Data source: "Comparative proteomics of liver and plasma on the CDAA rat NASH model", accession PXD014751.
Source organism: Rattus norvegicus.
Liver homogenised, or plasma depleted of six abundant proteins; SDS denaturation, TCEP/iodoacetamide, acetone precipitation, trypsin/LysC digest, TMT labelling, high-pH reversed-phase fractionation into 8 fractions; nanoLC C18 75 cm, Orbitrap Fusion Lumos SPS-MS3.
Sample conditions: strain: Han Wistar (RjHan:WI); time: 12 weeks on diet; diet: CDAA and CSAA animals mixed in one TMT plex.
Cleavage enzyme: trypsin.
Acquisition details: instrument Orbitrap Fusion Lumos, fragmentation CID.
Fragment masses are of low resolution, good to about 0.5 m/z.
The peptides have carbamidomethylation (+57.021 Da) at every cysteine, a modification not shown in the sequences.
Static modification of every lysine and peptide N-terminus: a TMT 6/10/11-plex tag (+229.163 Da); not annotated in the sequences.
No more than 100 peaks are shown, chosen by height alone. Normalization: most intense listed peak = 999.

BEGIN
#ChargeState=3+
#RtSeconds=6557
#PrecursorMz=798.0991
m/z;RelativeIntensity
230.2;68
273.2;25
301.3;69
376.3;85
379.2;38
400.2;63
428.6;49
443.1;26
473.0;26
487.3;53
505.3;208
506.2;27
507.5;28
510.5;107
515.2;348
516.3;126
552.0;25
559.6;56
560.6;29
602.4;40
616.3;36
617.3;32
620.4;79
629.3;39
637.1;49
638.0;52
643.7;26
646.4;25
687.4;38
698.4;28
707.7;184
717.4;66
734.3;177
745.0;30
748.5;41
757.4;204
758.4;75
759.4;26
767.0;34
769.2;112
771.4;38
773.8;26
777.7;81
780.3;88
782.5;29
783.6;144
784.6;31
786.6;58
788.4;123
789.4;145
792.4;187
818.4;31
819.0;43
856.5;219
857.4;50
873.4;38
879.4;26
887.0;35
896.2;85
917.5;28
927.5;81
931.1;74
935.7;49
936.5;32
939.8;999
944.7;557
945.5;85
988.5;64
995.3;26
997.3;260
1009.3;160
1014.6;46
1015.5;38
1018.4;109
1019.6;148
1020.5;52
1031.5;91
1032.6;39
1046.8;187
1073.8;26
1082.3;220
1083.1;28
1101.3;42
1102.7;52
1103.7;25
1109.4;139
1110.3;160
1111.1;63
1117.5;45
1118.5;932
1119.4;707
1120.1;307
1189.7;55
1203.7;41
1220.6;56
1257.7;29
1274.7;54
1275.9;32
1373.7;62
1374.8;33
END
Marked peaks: 376.3 = y(1) +K; 505.3 = y(2) +E; 620.4 = y(3) +D; 1031.5 = y(7); 1102.7 = y(8) +A; 1203.7 = y(9) +T; 1274.7 = y(10) +A; 638.0 = y(10)^2; 1373.7 = y(11) +V; 687.4 = y(11)^2; 769.2 = y(12)^2 +Y; 818.4 = y(13)^2 +V; 939.8 = y(15)^2 +NQ; 997.3 = y(16)^2 +D; 1046.8 = y(17)^2 +V; 301.3 = b(1) +A; 400.2 = b(2) +V; 515.2 = b(3) +D; 629.3 = b(4) +N; 757.4 = b(5) +Q; 856.5 = b(6) +V; 1019.6 = b(7) +Y; 510.5 = b(7)^2; 1118.5 = b(8) +V; 1189.7 = b(9) +A; 887.0 = b(15)^2; 1009.3 = b(17)^2 +DE; 927.5 = y(6)-NH3; 1014.6 = y(7)-NH3; 273.2 = a(1); 944.7 = b(16)^2 or y(6); 792.4 = prec-H2O^3; 506.2 = y(2) M+1; 516.3 = b(3) M+1; 857.4 = b(6) M+1; 1020.5 = b(7) M+1; 1032.6 = y(7) M+1; 1103.7 = y(8) M+1; 1119.4 = b(8) M+1; 1275.9 = y(10) M+1; 1374.8 = y(11) M+1
Sequences that fit:
#1 AVDNQVYVATASPARDEK, 0.99
Mods: only the fixed ones | Molecular formula: C98[13C]8H172N26[15N]2O34 | Theoretical neutral mass: 2391.2800 Da | Explained intensity: 64% | Bonds covered: 14 of 17 | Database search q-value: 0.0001 | Protein: Omega-amidase NIT2 (Nit2, Q497B0) | Taxon: Rattus norvegicus | Observed mass: 2391.275 Da | Order taken from the database: S12-R15